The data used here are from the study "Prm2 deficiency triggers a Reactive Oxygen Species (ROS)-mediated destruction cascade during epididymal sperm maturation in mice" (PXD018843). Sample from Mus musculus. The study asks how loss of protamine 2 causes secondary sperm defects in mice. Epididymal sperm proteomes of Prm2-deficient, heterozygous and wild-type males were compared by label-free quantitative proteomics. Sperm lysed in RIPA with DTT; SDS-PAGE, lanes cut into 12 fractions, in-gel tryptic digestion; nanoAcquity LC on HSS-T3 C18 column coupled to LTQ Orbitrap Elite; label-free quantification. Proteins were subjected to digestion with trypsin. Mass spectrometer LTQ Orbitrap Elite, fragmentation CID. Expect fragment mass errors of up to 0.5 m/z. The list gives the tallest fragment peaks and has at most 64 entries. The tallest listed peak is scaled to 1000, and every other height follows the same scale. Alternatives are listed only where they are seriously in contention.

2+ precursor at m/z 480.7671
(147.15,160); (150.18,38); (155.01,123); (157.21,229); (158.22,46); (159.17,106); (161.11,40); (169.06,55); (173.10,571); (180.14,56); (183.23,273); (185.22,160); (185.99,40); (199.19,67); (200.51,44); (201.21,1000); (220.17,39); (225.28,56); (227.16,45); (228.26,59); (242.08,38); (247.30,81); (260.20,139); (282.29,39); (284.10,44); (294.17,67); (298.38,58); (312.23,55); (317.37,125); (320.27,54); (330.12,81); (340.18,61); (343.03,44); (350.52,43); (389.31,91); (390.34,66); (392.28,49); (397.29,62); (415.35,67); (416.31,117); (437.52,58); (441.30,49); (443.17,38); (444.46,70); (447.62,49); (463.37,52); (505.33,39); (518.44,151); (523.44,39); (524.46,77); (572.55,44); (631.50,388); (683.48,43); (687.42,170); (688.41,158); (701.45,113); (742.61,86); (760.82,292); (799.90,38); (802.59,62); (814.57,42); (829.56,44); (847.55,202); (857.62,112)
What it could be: {"LSELEEIK": 0.99}
Modifications: none; Precursor mass error: +2.2 ppm; Cleavages seen: 7 of 7; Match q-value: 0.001; Observed mass: 959.520 Da
Marked peaks: {"147.15": "y1+", "260.20": "y2+", "389.31": "y3+", "518.44": "y4+", "631.50": "y5+", "847.55": "y7+", "201.21": "b2+", "330.12": "b3+", "701.45": "b6+", "814.57": "b7+", "829.56": "y7-H2O+", "183.23": "b2-H2O+", "312.23": "b3-H2O+", "683.48": "b6-H2O+", "173.10": "a2+"}